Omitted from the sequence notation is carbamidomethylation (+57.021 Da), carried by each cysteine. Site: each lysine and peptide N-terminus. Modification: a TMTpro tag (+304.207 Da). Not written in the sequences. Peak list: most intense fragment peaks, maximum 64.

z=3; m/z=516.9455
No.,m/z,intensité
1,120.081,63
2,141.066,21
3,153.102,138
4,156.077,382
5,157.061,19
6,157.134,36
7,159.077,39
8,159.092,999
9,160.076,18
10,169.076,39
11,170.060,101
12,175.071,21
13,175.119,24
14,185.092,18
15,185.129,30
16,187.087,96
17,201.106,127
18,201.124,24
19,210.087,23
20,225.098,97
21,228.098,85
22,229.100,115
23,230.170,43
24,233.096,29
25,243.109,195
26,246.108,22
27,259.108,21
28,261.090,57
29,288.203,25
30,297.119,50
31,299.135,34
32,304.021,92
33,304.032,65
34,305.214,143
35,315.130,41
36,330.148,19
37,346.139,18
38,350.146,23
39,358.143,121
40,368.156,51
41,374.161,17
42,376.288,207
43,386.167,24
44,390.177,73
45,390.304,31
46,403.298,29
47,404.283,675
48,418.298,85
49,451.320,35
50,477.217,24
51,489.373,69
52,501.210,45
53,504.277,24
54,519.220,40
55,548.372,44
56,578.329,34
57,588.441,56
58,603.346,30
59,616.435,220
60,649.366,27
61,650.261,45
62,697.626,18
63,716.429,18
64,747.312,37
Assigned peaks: 156.08 [y1], 243.11 [y2], 390.18 [y3], 519.22 [y4], 650.26 [y5], 747.31 [y6], 374.16 [y6++], 404.28 [b1], 616.44 [b3], 225.10 [y2-H2O], 501.21 [y4-H2O], 376.29 [a1], 489.37 [a2], 588.44 [a3], 201.11 [PM-CO internal], 229.10 [PM internal], 233.10 [ME-CO internal], 261.09 [ME internal], 358.14 [PME internal], 120.08 [imm. F], 159.09 [imm. W], 305.21 [cleaved tag]
Shortlist:
- VLVWPMEFSH	firm
Mods: only the fixed ones; Formula: C68[13C]7H110N14[15N]2O17S; Precursor mass error: +1.0 ppm; Cleavage: one end was not made by the enzyme

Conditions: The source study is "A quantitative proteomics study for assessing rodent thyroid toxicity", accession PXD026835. Derived from Rattus norvegicus. Experimental condition: strain: Wistar (RjHan:WI), male; material: liver; fraction: 1. The enzyme used for digestion was trypsin. Spectra were acquired by HCD fragmentation; the instrument was Q Exactive HF.